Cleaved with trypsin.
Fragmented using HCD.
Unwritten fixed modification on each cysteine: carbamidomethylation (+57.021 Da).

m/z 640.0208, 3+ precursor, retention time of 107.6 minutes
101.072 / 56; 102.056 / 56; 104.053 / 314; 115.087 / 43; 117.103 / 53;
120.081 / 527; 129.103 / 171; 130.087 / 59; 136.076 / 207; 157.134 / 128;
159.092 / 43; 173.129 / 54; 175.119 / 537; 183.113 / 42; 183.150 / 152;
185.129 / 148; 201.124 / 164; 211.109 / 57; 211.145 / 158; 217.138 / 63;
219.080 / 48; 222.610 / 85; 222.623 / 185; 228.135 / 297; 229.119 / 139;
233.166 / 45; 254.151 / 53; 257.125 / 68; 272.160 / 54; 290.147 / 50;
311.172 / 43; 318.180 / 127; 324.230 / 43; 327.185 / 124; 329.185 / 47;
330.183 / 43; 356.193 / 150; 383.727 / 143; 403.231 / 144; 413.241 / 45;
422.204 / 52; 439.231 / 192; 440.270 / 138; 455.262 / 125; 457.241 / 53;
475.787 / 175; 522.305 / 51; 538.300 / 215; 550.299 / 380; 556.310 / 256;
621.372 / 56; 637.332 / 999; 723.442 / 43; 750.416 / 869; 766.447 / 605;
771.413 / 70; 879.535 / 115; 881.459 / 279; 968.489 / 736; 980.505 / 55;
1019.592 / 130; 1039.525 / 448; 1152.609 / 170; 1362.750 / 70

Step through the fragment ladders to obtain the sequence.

Precursor m/z 640.0208, charge 3+, neutral mass 1917.041 Da.

y ions: C-terminus first, starting mass water plus a proton (19.018):
y1 175.119: +156.101 = R
y2 290.147: +115.028 = D
y3 403.231: +113.084 = L/I
y4 550.299: +147.068 = F
y5 637.332: +87.033 = S
y6 750.416: +113.084 = L/I
y7 881.459: +131.043 = M
y8 968.489: +87.030 = S
y9 1039.525: +71.036 = A
y10 1152.609: +113.084 = L/I
y12 1362.750: +210.141 = possibly L/I + P
Last y ion to MH+: 555.30 = an open gap

b series, N-terminal residue first, counted from a proton (1.007):
b2 228.135: +227.128 = possibly A + R, or L/I + N, or Q + V
b? 356.193: +128.058 = possibly Q, or A + G
b? 455.262: +99.069 = V
b? 556.310: +101.048 = T
b? 766.447: +210.137 = possibly L/I + P
b? 879.535: +113.088 = L/I

Together the steps give (227.128 Da)(128.058 Da)VT(210.137 Da)LASMLSFLDR, with each open stretch written as its mass. Each L may be isoleucine.

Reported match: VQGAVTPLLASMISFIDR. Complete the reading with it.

- VQ: calculated 227.127, observed 227.128
- GA: calculated 128.059, observed 128.058
- PL: calculated 210.137, observed 210.137
Its calculated mass is 1917.039 Da, and the precursor gives 1917.041.

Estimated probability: 99%
Interpreted peaks: imm Q at 101.072, imm M at 104.053, imm F at 120.081, internal LA-CO at 157.134, internal VT-CO at 173.129, y1 at 175.119, internal VT-H2O at 183.113, internal PL-CO at 183.150, internal LA at 185.129, internal VT at 201.124, b2-NH3 at 211.109, internal PL at 211.145, internal SM at 219.080, b2 at 228.135, internal ID at 229.119, internal AVT-H2O at 254.151, internal QGA at 257.125, internal AVT at 272.160, y2 at 290.147, internal PLL at 324.230, internal GAVT at 329.185, b4 at 356.193, y3 at 403.231, b5 at 455.262, b6-H2O at 538.300, y4 at 550.299, b6 at 556.310, y5 at 637.332, y6 at 750.416, b8 at 766.447, b9 at 879.535, y7 at 881.459, y8 at 968.489, b11-H2O at 1019.592, y9 at 1039.525, y10 at 1152.609, y12 at 1362.750